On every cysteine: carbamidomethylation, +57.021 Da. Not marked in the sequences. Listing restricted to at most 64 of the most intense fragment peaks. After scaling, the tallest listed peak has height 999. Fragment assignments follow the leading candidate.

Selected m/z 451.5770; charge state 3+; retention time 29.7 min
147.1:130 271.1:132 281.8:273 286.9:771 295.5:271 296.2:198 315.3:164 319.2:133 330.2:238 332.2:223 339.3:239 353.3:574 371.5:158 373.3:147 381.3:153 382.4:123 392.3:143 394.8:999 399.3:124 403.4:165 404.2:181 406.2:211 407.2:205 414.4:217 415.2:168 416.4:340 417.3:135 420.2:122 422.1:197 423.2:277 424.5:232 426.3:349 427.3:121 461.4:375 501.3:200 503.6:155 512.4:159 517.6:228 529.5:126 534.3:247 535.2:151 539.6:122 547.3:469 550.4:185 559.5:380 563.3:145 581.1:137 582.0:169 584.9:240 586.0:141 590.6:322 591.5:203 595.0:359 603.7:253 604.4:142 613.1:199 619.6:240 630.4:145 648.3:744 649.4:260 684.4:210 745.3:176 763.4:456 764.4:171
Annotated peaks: 147.1 y1 | 315.3 b3 | 319.2 y3 | 353.3 b6^2 | 394.8 b7-H2O^2 | 426.3 b4-NH3 | 427.3 b4-NH3 M+1 | 461.4 b8^2 | 547.3 y5 | 559.5 b10-H2O^2 | 595.0 b11-H2O^2 | 648.3 y6 | 649.4 y6 M+1 | 763.4 y7 | 764.4 y7 M+1
Potential peptides:
  RGTKFDTDLTAK: 99%
Molecular formula: C58H97N17O20
Precursor mass error: -0.3 ppm
Backbone bonds with an ion: 7 of 11
Source protein: pyruvate, phosphate dikinase (TCDM_00696, V5BBD4)
Position in protein: 169-180
Species: Trypanosoma cruzi
Stretches of unproven order: R1-T3, K4-F5, T10-A11

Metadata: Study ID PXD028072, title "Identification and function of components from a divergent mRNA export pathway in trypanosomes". Sample source (organism): Trypanosoma cruzi Dm28c. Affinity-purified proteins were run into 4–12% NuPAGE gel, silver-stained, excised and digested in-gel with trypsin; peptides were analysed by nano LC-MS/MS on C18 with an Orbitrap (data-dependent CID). The sample: strain: Dm28c; genotype: wild type. Protease for the digest: trypsin. MS instrument: LTQ Orbitrap XL ETD. Fragments were measured at unit resolution, so match them within 0.5 m/z.